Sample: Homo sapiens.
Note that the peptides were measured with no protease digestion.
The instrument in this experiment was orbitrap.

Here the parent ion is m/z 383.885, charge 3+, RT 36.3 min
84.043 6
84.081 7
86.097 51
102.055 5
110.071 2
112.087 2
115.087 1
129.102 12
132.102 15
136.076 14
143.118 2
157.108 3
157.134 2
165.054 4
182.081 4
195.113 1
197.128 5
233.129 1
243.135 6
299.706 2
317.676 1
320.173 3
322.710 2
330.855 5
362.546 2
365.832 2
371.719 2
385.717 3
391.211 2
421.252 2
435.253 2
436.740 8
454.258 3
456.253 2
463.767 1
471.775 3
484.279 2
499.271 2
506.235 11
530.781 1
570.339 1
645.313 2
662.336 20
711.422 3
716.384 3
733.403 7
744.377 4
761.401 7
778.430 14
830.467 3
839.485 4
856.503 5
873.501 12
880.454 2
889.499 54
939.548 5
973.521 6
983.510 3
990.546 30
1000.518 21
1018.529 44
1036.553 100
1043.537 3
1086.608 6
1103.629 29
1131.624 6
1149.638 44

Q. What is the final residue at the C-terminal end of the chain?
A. Leucine or isoleucine, L/I.

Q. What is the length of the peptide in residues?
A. It contains 9 residues.

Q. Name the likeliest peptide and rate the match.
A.
- RYADRVKEL (prob. 99%)

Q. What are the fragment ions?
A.
  889.50 b7
  86.10 Imm-L/I
  1018.53 b8
  1149.64 prec
  990.55 a8
  1000.52 b8-H2O
  662.34 b5
  132.10 y1
  136.08 Imm-Y
  506.24 b4
  436.74 b7-NH3^2+
  84.08 Imm-K-NH3
  761.40 b6
  243.14 y2-H2O
  102.06 Imm-E
  744.38 b6-NH3
  320.17 b2
  830.47 y7
  391.21 b3
  112.09 Imm-R-NH3
  645.31 b5-NH3
  322.71 y5^2+